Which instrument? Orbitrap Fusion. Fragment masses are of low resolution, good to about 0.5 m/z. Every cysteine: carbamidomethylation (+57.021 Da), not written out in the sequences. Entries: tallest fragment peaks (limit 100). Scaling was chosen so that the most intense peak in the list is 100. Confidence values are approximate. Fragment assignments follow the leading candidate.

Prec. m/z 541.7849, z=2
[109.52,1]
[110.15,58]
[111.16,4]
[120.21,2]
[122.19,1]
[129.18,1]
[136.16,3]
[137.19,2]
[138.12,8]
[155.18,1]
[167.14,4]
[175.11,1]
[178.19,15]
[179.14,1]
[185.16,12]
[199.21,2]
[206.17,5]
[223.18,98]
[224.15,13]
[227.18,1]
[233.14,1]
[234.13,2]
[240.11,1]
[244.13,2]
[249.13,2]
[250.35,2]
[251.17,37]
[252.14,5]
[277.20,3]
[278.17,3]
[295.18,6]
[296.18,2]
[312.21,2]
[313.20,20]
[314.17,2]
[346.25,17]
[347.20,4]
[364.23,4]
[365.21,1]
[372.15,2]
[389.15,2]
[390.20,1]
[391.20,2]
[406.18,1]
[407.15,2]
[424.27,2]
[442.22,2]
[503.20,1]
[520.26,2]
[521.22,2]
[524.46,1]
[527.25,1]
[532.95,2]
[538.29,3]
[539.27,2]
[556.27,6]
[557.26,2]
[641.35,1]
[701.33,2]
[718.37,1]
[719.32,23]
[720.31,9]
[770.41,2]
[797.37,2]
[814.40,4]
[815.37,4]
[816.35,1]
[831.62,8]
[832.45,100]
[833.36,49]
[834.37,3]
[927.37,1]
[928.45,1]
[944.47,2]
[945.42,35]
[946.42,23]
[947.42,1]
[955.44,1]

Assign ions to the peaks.
y1 +R(+10) 185.16, y2 +Q 313.20, y4 +NE 556.27, y5 +Y 719.32, y6 +L 832.45, y7 +I 945.42, b2 +HI 251.17, b3 +L 364.23, y1-H2O 167.14, y2-H2O 295.18, y4-H2O 538.29, y5-H2O 701.33, y6-H2O 814.40, b3-H2O 346.25, a2 223.18, p-H2O^2 532.95, Y immonium 136.16, b3 M+1 365.21, y4 M+1 557.26, y5 M+1 720.31, y6 M+1 833.36, y7 M+1 946.42

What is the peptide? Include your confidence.
  HILYNEQR(+10) (confident, 99%)

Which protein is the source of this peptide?
Signal transducer and activator of transcription 5A (STAT5A, P42229), residues 111 to 118; it is shared, with other genes numbering 1.

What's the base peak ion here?
m/z 832.45 is y6: the last 6 residues (LYNEQR), charge 1+.